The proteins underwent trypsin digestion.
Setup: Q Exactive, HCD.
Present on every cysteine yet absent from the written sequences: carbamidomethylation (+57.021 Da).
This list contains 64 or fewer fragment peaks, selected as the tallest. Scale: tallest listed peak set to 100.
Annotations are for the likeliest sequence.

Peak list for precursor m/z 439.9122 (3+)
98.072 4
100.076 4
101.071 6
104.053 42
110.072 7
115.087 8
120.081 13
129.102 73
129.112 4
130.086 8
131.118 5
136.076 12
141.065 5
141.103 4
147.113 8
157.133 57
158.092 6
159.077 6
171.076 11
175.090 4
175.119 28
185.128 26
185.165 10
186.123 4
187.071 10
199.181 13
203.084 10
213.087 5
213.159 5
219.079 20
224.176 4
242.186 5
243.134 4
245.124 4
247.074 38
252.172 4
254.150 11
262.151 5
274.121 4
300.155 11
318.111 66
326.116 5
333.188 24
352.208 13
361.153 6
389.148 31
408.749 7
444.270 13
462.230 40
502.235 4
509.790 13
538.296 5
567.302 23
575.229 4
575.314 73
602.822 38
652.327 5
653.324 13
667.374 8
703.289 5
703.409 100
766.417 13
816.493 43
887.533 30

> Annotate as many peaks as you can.
703.409 (y6+) | 575.314 (y5+) | 318.111 (internal ADM) | 157.133 (a2+) | 816.493 (y7+) | 104.053 (Imm-M) | 462.230 (y4+) | 247.074 (internal DM) | 602.822 (y11++) | 389.148 (internal ADMA) | 887.533 (y8+) | 175.119 (y1+) | 185.128 (b2+) | 333.188 (y3+) | 567.302 (y10++) | 219.079 (internal DM-CO) | 509.790 (y9++) | 352.208 (y6++) | 444.270 (y8++) | 300.155 (b3+) | 187.071 (internal AD) | 203.084 (internal MA) | 408.749 (y7++) | 158.092 (y1-NH3+) | 159.077 (internal AS) | 242.186 (internal IK) | 141.065 (internal AS-H2O) | 262.151 (y2+) | 129.112 (Imm-R) | 243.134 (internal IE) | 502.235 (b5+) | 245.124 (y2-NH3+) | 175.090 (internal MA-CO)

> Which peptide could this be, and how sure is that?
IADMAIKIEASR
Chance of being right: 0.99

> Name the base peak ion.
m/z: 703.409 | Ion: y6+ | Description: the last 6 residues (KIEASR), charge 1+